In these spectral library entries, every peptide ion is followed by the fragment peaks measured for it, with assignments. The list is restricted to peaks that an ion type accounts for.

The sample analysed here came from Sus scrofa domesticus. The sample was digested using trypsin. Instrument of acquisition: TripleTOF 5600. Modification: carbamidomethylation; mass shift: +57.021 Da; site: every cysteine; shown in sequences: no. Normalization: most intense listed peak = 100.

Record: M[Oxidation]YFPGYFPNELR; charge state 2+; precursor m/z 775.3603
120.081 2 imm(F)
247.108 5 b_2-CH4SO
283.112 9 a_2
288.204 2 y_2
311.106 15 b_2
318.144 2 internal PGY
341.144 1 internal PNE
394.176 11 b_3-CH4SO
440.164 2 b_3-H2O
454.228 1 internal PNEL
458.174 28 b_3
546.778 4 y_9 2+
611.310 2 y_5-NH3
620.312 3 y_10 2+
628.340 11 y_5
938.472 4 y_7
995.490 9 y_8
1075.519 2 y_9-NH3
1092.546 100 y_9
1239.612 13 y_10
1402.676 1 y_11
Confidence: near certain, 99%